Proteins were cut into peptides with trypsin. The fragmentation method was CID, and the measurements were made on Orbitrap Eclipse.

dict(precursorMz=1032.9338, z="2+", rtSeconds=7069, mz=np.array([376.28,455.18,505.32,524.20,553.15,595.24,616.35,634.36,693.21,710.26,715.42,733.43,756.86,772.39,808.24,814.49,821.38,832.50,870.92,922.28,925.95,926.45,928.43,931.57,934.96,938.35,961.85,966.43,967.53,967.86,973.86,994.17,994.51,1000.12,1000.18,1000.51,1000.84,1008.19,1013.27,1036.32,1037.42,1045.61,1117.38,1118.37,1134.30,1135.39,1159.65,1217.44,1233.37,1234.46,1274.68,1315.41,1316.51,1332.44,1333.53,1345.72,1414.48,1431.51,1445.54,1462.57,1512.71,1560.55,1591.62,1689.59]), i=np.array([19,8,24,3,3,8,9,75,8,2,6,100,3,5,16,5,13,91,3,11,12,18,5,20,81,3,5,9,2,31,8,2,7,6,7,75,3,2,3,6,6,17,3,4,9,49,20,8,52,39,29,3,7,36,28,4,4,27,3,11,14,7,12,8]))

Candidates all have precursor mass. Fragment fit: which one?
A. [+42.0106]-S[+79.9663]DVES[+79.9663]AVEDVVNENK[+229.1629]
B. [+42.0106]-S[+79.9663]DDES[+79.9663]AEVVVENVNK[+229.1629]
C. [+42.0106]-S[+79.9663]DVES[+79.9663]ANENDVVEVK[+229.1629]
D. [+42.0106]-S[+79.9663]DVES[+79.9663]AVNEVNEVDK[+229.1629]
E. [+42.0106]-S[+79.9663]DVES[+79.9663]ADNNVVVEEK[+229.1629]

E fits best. Number of matched b and y ions: 12 for A, 5 for B, 10 for C, 10 for D and 22 for E.

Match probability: 99%
Peak labels:
y1 +K[+229.1629]: 376.28
y2 +E: 505.32
y3 +E: 634.36
y4 +V: 733.43
y5 +V: 832.50
y6 +V: 931.57
y7 +N: 1045.61
y8 +N: 1159.65
y9 +D: 1274.68
y10 +A: 1345.72
y11 +S[+79.9663]: 1512.71
y11++: 756.86
y12++ +E: 821.38
y13++ +V: 870.92
y14++ +D: 928.43
b4: 553.15
b9: 1134.30
b10 +V: 1233.37
b11 +V: 1332.44
b12 +V: 1431.51
b13 +E: 1560.55
b14 +E: 1689.59
y3-H2O: 616.35
y4-H2O: 715.42
y5-H2O: 814.49
y12-H3PO4++: 772.39
b4-H3PO4: 455.18
b6-H3PO4: 693.21
b7-H3PO4: 808.24
b8-H3PO4: 922.28
b9-H3PO4: 1036.32
b10-H3PO4: 1135.39
b11-H3PO4: 1234.46
b11-NH3: 1315.41
b12-H3PO4: 1333.53
b12-NH3: 1414.48
b13-H3PO4: 1462.57
b14-H3PO4: 1591.62